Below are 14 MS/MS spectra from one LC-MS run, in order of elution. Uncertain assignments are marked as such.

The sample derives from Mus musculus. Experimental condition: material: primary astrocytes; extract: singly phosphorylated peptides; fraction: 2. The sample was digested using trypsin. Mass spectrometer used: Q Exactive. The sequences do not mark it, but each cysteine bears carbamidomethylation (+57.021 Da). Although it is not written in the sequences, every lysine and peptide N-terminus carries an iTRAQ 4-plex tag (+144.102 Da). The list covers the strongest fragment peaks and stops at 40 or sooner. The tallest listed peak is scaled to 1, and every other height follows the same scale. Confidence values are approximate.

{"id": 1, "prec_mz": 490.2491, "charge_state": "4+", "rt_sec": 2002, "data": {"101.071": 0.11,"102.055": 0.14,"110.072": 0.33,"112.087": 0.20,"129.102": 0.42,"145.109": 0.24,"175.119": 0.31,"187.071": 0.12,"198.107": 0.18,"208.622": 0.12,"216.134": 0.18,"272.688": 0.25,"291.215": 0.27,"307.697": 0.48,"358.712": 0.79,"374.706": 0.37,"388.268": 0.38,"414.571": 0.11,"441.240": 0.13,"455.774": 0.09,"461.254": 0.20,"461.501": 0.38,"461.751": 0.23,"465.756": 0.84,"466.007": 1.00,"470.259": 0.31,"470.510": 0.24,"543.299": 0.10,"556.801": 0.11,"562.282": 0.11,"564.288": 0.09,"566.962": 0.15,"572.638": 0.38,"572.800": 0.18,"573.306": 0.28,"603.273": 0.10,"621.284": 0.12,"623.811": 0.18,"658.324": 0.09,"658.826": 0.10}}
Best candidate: RDSS(ph)GGAKDGDRPK
Reliability: 0.50
Runners-up: RDS(ph)SGGAKDGDRPK (0.40)
Matched peaks under the best match:
* 466.007 = p-H3PO4⁴⁺ M+1
* 465.756 = p-H3PO4⁴⁺
* 358.712 = y(5)²⁺
* 388.268 = y(2)
* 291.215 = y(1)
* 272.688 = y(3)²⁺
* 145.109 = cleaved tag
* 112.087 = imm. R-NH3
* 572.800 = b(9)-H3PO4²⁺
* 208.622 = b(2)²⁺
* 658.826 = b(11)-H3PO4²⁺

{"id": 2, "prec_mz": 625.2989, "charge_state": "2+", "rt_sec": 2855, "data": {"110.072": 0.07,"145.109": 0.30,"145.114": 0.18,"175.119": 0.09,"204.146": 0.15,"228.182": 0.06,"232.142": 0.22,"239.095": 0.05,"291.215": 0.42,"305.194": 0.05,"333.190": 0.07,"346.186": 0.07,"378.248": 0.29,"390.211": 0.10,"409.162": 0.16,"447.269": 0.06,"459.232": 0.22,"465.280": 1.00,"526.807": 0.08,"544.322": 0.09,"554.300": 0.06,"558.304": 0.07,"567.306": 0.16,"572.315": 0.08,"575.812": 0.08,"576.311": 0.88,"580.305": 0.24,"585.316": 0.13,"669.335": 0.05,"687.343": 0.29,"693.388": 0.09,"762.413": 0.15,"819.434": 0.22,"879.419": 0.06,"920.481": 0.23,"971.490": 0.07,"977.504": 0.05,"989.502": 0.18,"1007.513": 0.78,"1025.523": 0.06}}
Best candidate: STGS(ph)LDSSK
Reliability: 0.99
Matched peaks:
* 465.280 = y(3)
* 576.311 = p-H3PO4²⁺
* 291.215 = y(1)
* 145.109 = cleaved tag
* 378.248 = y(2)
* 687.343 = b(6)-H3PO4
* 580.305 = y(4)
* 920.481 = y(8)-H3PO4
* 459.232 = b(4)-H3PO4
* 819.434 = y(7)-H3PO4
* 232.142 = b(1)
* 762.413 = y(6)-H3PO4
* 204.146 = a(1)
* 390.211 = b(3)
* 693.388 = y(5)
* 572.315 = b(5)-H3PO4
* 333.190 = b(2)
* 447.269 = y(3)-H2O
* 305.194 = a(2)

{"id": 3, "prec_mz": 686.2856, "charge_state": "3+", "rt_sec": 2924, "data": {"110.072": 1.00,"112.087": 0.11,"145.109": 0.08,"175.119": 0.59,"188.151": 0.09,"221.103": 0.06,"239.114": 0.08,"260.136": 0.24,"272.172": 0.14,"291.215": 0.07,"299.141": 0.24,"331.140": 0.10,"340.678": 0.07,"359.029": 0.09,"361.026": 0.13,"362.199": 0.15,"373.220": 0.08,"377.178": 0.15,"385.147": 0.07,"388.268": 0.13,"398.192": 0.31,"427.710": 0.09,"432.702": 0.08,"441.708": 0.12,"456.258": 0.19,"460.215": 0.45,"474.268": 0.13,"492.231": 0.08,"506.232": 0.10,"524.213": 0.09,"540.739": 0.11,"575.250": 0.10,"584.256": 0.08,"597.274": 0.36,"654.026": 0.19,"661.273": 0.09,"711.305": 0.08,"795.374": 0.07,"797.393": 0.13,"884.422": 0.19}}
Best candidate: DLTHS(ph)DSESSLHM(ox)SDR
Reliability: 0.90
Runners-up: DLT(ph)HSDSESSLHM(ox)SDR (0.05)
Matched peaks under the best match:
* 110.072 = imm. H
* 175.119 = y(1)
* 460.215 = y(4)-CH4SO
* 597.274 = y(5)-CH4SO
* 398.192 = b(6)-H3PO4²⁺
* 260.136 = b(1)
* 299.141 = y(5)-CH4SO²⁺
* 456.258 = b(3)-H2O
* 884.422 = y(8)-CH4SO
* 377.178 = y(3)
* 797.393 = y(7)-CH4SO
* 474.268 = b(3)
* 441.708 = b(7)-H3PO4²⁺
* 112.087 = imm. R-NH3
* 506.232 = b(8)-H3PO4²⁺
* 331.140 = y(5)²⁺
* 661.273 = y(5)
* 524.213 = y(4)
* 373.220 = b(2)
* 145.109 = cleaved tag
* 239.114 = internal-TH
* 340.678 = b(5)-H3PO4²⁺
* 795.374 = b(6)-H3PO4
* 221.103 = internal-TH-H2O

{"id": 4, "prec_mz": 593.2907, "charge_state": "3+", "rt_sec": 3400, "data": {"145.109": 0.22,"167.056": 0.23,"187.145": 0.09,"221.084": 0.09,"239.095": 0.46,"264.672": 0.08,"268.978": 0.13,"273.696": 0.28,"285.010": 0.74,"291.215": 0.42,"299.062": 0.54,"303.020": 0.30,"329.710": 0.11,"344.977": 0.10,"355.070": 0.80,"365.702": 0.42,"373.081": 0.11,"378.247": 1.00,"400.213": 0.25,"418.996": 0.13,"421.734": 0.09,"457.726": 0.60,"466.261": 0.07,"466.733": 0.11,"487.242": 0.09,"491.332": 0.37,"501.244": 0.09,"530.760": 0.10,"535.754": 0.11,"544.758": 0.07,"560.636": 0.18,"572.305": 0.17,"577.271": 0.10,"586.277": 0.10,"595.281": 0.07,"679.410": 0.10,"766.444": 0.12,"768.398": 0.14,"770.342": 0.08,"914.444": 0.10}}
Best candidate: LNRSDS(ph)DSSTLSK
Reliability: 0.95
Matched peaks:
* 378.247 = y(2)
* 457.726 = b(7)-H3PO4²⁺
* 291.215 = y(1)
* 365.702 = b(5)²⁺
* 491.332 = y(3)
* 400.213 = b(6)-H3PO4²⁺
* 145.109 = cleaved tag
* 560.636 = p-H3PO4³⁺
* 766.444 = y(6)
* 679.410 = y(5)
* 914.444 = b(7)-H3PO4
* 501.244 = b(8)-H3PO4²⁺
* 264.672 = b(3)²⁺
* 544.758 = b(9)-H3PO4²⁺
* 595.281 = b(10)-H3PO4²⁺

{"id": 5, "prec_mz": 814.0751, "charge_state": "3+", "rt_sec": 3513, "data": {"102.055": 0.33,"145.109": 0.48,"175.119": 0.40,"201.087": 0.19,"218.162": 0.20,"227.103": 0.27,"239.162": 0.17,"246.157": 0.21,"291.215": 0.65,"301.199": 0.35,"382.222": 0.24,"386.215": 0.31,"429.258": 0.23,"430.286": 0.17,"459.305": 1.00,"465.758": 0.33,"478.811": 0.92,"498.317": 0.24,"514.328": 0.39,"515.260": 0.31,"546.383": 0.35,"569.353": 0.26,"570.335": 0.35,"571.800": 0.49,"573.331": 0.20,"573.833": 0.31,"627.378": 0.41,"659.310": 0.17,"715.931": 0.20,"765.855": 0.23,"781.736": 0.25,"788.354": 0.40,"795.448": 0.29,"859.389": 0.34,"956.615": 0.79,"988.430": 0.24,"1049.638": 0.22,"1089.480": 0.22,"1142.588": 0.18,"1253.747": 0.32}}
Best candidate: TAS(ph)EGSEAETPEAPKQPAK
Reliability: 0.80
Runners-up: TASEGS(ph)EAETPEAPKQPAK (0.15)
Matched peaks under the best match:
* 459.305 = y(3)
* 478.811 = y(6)²⁺
* 956.615 = y(6)
* 291.215 = y(1)
* 145.109 = cleaved tag
* 627.378 = y(9)²⁺
* 788.354 = b(7)-H3PO4
* 514.328 = y(7)²⁺
* 570.335 = y(4)-NH3
* 859.389 = b(8)-H3PO4
* 102.055 = imm. E
* 1253.747 = y(9)
* 515.260 = b(4)-H3PO4
* 386.215 = b(3)-H3PO4
* 795.448 = internal-PEAPKQ
* 227.103 = internal-PE
* 569.353 = y(4)-H2O
* 498.317 = internal-PKQ
* 988.430 = b(9)-H3PO4
* 1089.480 = b(10)-H3PO4
* 246.157 = b(1)
* 218.162 = a(1)
* 201.087 = internal-EA
* 659.310 = b(6)-H3PO4
* 430.286 = y(5)²⁺

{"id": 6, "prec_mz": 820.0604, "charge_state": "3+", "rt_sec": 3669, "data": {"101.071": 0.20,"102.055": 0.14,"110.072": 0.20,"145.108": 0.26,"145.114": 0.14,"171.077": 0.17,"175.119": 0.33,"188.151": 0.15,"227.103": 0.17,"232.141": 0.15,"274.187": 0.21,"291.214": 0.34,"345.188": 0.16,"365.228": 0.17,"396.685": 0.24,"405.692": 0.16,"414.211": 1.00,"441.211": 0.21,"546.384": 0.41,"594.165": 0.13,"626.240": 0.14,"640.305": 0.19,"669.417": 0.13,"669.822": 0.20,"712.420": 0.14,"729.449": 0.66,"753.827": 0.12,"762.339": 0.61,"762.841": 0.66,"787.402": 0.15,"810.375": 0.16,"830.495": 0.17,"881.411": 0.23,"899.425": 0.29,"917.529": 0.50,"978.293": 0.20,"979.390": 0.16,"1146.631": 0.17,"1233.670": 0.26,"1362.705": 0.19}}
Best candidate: AES(ph)PETSAVESTQSTPQKGR
Reliability: 0.99
Matched peaks:
* 414.211 = b(3)-H3PO4
* 729.449 = y(5)
* 917.529 = y(7)
* 175.119 = y(1)
* 899.425 = b(8)-H3PO4
* 145.108 = cleaved tag
* 1233.670 = y(10)
* 101.071 = imm. Q
* 1362.705 = y(11)
* 640.305 = b(5)-H3PO4
* 830.495 = y(6)
* 227.103 = internal-PE
* 1146.631 = y(9)
* 365.228 = y(5)²⁺
* 345.188 = b(2)
* 979.390 = b(8)-H2O
* 232.141 = y(2)
* 787.402 = p-H3PO4³⁺
* 188.151 = a(1)
* 102.055 = imm. E
* 712.420 = y(5)-NH3

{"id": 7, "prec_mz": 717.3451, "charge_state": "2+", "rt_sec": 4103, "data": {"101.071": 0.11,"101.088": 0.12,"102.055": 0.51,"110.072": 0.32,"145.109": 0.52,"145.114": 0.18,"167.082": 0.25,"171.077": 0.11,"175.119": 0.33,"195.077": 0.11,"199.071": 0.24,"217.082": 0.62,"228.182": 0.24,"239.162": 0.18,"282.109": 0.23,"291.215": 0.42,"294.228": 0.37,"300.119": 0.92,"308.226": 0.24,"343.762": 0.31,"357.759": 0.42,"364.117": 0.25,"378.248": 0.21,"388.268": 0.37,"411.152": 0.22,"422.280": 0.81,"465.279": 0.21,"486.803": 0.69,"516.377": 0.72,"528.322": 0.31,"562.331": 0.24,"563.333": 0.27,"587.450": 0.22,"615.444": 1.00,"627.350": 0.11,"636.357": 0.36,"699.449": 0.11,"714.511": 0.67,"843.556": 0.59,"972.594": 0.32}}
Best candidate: VKVVEEM(ox)S(ph)E
Reliability: 0.99
Matched peaks:
* 615.444 = b(3)
* 422.280 = b(5)²⁺
* 516.377 = b(2)
* 486.803 = b(6)²⁺
* 714.511 = b(4)
* 217.082 = y(2)-H3PO4
* 843.556 = b(5)
* 145.109 = cleaved tag
* 102.055 = imm. E
* 357.759 = b(4)²⁺
* 972.594 = b(6)
* 364.117 = y(3)-H3PO4
* 587.450 = a(3)

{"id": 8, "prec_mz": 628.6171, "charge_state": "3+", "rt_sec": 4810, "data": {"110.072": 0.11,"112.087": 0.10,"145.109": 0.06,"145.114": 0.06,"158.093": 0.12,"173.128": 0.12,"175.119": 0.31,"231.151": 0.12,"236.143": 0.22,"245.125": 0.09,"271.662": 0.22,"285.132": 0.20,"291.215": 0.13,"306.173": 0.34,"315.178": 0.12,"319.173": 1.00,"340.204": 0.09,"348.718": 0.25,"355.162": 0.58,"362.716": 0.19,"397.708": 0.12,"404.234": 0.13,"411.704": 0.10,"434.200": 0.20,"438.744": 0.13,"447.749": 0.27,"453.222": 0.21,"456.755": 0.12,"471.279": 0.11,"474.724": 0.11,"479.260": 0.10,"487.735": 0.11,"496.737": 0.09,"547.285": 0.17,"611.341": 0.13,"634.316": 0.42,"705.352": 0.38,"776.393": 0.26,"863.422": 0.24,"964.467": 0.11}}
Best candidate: SRT(ph)AS(ph)LTSAASIDGSR
Reliability: 0.55
Runners-up: S(ph)RTAS(ph)LTSAASIDGSR (0.40)
Matched peaks under the best match:
* 319.173 = y(3)
* 355.162 = b(5)-H3PO4²⁺
* 634.316 = y(6)
* 705.352 = y(7)
* 175.119 = y(1)
* 776.393 = y(8)
* 863.422 = y(9)
* 236.143 = b(3)-H3PO4²⁺
* 271.662 = b(4)-H3PO4²⁺
* 434.200 = y(4)
* 285.132 = b(3)²⁺
* 547.285 = y(5)
* 158.093 = y(1)-NH3
* 964.467 = y(10)
* 471.279 = b(3)-H3PO4
* 112.087 = imm. R-NH3
* 411.704 = b(6)-H3PO4²⁺
* 245.125 = y(2)-NH3
* 145.109 = cleaved tag

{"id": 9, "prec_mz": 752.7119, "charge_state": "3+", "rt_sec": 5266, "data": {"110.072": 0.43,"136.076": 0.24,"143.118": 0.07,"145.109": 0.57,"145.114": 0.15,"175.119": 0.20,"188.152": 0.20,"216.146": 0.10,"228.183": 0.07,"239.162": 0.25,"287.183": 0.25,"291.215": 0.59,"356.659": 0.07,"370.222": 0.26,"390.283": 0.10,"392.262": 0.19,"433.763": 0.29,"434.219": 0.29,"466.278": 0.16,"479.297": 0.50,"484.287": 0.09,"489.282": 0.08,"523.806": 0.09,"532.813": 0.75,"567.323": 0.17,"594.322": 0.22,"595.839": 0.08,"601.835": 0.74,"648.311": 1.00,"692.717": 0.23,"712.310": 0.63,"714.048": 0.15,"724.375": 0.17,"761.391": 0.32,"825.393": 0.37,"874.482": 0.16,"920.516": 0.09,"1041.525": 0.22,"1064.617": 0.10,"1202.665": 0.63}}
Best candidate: AAM(ox)YDIISS(ph)PTKDSTK
Reliability: 0.95
Matched peaks:
* 648.311 = b(5)-CH4SO
* 532.813 = y(7)²⁺
* 712.310 = b(5)
* 291.215 = y(1)
* 145.109 = cleaved tag
* 479.297 = y(3)
* 825.393 = b(6)
* 761.391 = b(6)-CH4SO
* 433.763 = y(5)²⁺
* 434.219 = b(3)
* 370.222 = b(3)-CH4SO
* 287.183 = b(2)
* 136.076 = imm. Y
* 594.322 = y(4)
* 188.152 = a(1)
* 392.262 = y(2)
* 567.323 = y(8)-H3PO4²⁺
* 874.482 = b(7)-CH4SO
* 1064.617 = y(7)
* 216.146 = b(1)
* 523.806 = y(7)-H2O²⁺
* 484.287 = y(6)²⁺
* 489.282 = internal-TKD

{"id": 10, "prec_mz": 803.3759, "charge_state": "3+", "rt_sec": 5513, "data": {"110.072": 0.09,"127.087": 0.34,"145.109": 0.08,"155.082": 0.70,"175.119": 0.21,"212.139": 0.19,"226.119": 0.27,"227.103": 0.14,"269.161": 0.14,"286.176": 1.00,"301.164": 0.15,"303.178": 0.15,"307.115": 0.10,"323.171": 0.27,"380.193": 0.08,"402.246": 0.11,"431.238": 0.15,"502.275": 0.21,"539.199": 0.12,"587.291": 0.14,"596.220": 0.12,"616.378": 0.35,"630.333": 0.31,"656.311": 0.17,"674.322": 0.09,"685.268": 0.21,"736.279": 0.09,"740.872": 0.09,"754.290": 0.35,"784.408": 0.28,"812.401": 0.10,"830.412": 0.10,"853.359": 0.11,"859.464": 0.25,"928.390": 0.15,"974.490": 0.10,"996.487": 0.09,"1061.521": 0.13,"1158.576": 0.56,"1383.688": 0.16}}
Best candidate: SS(ph)GTGASVGPPQPSDQDTLVQR
Reliability: 0.60
Runners-up: S(ph)SGTGASVGPPQPSDQDTLVQR (0.35)
Matched peaks under the best match:
* 155.082 = internal-GP
* 1158.576 = y(10)
* 754.290 = b(7)-H2O
* 616.378 = y(5)
* 127.087 = internal-GP-CO
* 226.119 = internal-PQ
* 323.171 = internal-PPQ
* 859.464 = y(7)
* 175.119 = y(1)
* 685.268 = b(6)
* 1383.688 = y(12)
* 303.178 = y(2)
* 928.390 = b(9)
* 301.164 = b(2)-H3PO4
* 587.291 = b(6)-H3PO4
* 1061.521 = y(9)
* 539.199 = b(4)-H2O
* 596.220 = b(5)-H2O
* 402.246 = y(3)
* 853.359 = b(8)-H2O
* 830.412 = b(9)-H3PO4
* 974.490 = y(8)
* 996.487 = y(20)-H2O²⁺
* 740.872 = y(13)²⁺
* 674.322 = b(7)-H3PO4
* 145.109 = cleaved tag
* 380.193 = internal-GPPQ

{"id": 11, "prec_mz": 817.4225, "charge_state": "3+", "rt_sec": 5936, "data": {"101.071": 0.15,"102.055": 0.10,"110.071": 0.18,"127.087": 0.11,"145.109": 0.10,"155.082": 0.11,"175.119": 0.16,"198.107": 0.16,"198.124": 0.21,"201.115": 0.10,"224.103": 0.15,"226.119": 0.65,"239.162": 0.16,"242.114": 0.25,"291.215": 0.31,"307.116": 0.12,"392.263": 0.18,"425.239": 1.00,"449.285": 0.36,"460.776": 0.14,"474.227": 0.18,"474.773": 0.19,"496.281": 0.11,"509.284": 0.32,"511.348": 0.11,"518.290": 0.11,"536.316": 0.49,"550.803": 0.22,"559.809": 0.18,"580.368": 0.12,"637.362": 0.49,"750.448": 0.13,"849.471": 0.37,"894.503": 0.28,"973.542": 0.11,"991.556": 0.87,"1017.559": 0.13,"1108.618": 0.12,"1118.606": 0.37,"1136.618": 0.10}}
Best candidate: RPLS(ph)GPDVSTPQPGSLTSGTK
Reliability: 0.99
Matched peaks:
* 425.239 = b(7)-H3PO4²⁺
* 991.556 = y(9)
* 226.119 = internal-PQ
* 536.316 = y(4)
* 637.362 = y(5)
* 849.471 = b(7)-H3PO4
* 449.285 = y(3)
* 291.215 = y(1)
* 894.503 = y(8)
* 242.114 = internal-PGS
* 198.124 = internal-PQ-CO
* 474.773 = b(8)-H3PO4²⁺
* 392.263 = y(2)
* 474.227 = b(7)²⁺
* 101.071 = imm. Q
* 224.103 = internal-PGS-H2O
* 750.448 = y(6)
* 580.368 = b(4)-H3PO4
* 155.082 = internal-GP
* 511.348 = b(3)
* 518.290 = b(9)-H3PO4²⁺
* 973.542 = y(9)-H2O
* 496.281 = y(9)²⁺
* 127.087 = internal-GP-CO
* 145.109 = cleaved tag
* 1136.618 = b(10)-H3PO4

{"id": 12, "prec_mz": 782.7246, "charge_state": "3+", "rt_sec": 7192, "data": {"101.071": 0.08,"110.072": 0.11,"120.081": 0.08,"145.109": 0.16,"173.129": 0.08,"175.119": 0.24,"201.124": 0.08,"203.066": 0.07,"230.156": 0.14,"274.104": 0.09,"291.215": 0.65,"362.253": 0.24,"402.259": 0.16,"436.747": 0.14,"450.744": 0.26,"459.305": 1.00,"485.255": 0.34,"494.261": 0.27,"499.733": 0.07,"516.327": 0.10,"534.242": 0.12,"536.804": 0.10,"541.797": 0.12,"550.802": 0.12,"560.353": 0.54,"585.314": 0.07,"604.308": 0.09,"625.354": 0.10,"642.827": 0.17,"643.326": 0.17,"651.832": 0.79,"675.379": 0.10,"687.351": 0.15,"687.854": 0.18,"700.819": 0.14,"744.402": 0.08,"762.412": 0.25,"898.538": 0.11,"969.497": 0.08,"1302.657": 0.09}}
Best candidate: TRPGS(ph)FQSLSDALSDTPAK
Reliability: 0.95
Matched peaks:
* 459.305 = y(3)
* 651.832 = b(11)-H3PO4²⁺
* 291.215 = y(1)
* 560.353 = y(4)
* 494.261 = b(8)-H3PO4²⁺
* 450.744 = b(7)-H3PO4²⁺
* 762.412 = y(6)
* 362.253 = y(2)
* 687.854 = b(12)-H3PO4²⁺ M+1
* 402.259 = b(2)
* 145.109 = cleaved tag
* 687.351 = b(12)-H3PO4²⁺
* 230.156 = y(3)²⁺
* 700.819 = b(11)²⁺
* 534.242 = b(8)-H2O²⁺
* 550.802 = b(9)-H3PO4²⁺
* 675.379 = y(5)
* 625.354 = b(5)-H3PO4
* 274.104 = internal-SDA
* 1302.657 = b(11)-H3PO4
* 120.081 = imm. F
* 173.129 = internal-SL-CO
* 201.124 = internal-SL
* 101.071 = imm. Q
* 744.402 = y(6)-H2O
* 203.066 = internal-SD
* 499.733 = b(7)²⁺

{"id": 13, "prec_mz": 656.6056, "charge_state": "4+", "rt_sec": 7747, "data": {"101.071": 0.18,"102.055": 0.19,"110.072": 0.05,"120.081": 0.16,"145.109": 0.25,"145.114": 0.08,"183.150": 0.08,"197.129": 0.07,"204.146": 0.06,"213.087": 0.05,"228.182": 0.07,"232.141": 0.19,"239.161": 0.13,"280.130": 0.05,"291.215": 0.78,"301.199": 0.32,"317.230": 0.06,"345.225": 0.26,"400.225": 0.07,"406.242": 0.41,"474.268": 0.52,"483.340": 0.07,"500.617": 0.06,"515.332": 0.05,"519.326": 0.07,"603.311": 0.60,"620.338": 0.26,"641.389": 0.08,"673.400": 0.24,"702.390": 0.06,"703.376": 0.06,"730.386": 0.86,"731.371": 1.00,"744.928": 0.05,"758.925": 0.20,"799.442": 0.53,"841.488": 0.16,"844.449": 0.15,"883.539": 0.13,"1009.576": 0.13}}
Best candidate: SIEEQLGTEIKPIPS(ph)NIDK
Reliability: 0.99
Matched peaks:
* 731.371 = b(5)
* 291.215 = y(1)
* 603.311 = b(4)
* 799.442 = y(6)-H3PO4
* 474.268 = b(3)
* 406.242 = y(2)
* 345.225 = b(2)
* 145.109 = cleaved tag
* 758.925 = b(11)²⁺
* 102.055 = imm. E
* 232.141 = b(1)
* 101.071 = imm. Q
* 841.488 = y(13)-H3PO4²⁺
* 844.449 = b(6)
* 1009.576 = y(8)-H3PO4
* 641.389 = y(9)-H3PO4²⁺
* 483.340 = internal-IKP
* 519.326 = y(3)
* 400.225 = y(6)-H3PO4²⁺
* 204.146 = a(1)
* 703.376 = a(5)
* 702.390 = y(5)-H3PO4
* 317.230 = a(2)
* 515.332 = internal-EIK

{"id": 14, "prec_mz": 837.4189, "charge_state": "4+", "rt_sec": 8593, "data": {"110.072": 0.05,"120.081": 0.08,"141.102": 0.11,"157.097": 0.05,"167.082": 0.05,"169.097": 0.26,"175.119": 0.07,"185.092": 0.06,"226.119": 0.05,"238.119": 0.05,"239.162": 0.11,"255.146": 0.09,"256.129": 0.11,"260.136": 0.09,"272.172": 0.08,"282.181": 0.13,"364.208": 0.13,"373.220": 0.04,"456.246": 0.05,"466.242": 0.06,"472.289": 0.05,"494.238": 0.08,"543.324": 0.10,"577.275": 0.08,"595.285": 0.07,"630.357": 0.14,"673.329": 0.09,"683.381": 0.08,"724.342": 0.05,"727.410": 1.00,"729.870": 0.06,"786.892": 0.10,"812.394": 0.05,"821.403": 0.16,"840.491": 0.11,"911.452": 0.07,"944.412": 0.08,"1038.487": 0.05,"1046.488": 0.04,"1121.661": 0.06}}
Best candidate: DSFTFSDEKLNS(ph)PTNSSPALLPSAVTPR
Reliability: 0.85
Runners-up: DSFTFSDEKLNSPTNSS(ph)PALLPSAVTPR (0.10)
Matched peaks under the best match:
* 727.410 = y(7)
* 169.097 = internal-PA
* 821.403 = b(12)-H3PO4²⁺
* 630.357 = y(6)
* 282.181 = internal-PAL
* 364.208 = y(7)²⁺
* 256.129 = internal-SPA
* 141.102 = internal-PA-CO
* 840.491 = y(8)
* 543.324 = y(5)
* 786.892 = b(11)²⁺
* 673.329 = b(9)²⁺
* 255.146 = y(2)-NH3
* 260.136 = b(1)
* 120.081 = imm. F
* 272.172 = y(2)
* 944.412 = b(7)
* 494.238 = b(3)
* 577.275 = b(4)-H2O
* 175.119 = y(1)
* 595.285 = b(4)
* 729.870 = b(10)²⁺
* 1121.661 = y(11)
* 185.092 = internal-SP
* 466.242 = a(3)
* 238.119 = internal-SPA-H2O
* 472.289 = y(4)
* 157.097 = internal-SP-CO
* 456.246 = internal-PSAVT
* 724.342 = b(5)-H2O
* 167.082 = internal-SP-H2O
* 373.220 = y(3)